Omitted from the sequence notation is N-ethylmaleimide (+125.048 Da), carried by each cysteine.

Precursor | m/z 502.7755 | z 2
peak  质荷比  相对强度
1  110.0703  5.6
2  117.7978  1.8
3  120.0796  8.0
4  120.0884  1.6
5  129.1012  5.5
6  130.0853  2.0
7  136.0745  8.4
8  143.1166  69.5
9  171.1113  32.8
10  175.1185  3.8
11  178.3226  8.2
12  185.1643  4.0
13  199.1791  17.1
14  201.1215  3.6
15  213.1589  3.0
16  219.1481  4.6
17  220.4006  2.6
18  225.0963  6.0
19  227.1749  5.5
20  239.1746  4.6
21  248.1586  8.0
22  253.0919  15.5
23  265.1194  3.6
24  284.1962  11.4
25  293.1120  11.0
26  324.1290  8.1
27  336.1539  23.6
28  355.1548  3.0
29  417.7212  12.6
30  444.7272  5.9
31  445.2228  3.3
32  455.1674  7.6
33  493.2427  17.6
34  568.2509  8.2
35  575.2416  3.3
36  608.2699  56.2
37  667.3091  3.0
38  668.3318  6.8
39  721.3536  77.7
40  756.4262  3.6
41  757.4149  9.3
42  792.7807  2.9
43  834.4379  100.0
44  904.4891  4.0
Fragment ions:
  834.4379 y7
  721.3536 y6
  143.1166 a2
  608.2699 y5
  171.1113 b2
  493.2427 y4
  199.1791 internal-II-CO
  417.7212 y7^2
  284.1962 b3
  248.1586 y2
  129.1012 y1-H2O
  227.1749 internal-II
  185.1643 internal-VI-CO
  213.1589 internal-VI
  130.0853 y1-NH3
Top candidate: AVIIDNMTK - near certain, 99%
Mods: none
Precursor error: -0.8 ppm
Share of listed intensity explained: 70%
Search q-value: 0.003
Neutral mass: 1003.536 Da
Peptide ends: one end was not made by the enzyme
Order not fixed by the main ion series: A1-V2, N6-M7, T8-K9

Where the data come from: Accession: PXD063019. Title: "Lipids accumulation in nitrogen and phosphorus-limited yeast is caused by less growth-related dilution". The study covers Yarrowia lipolytica and Rhodotorula toruloides. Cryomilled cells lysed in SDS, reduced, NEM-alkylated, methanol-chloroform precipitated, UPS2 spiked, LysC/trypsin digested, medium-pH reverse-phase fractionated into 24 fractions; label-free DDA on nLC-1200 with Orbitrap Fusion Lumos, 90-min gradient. Protein cleavage by trypsin. Fragmentation used: HCD.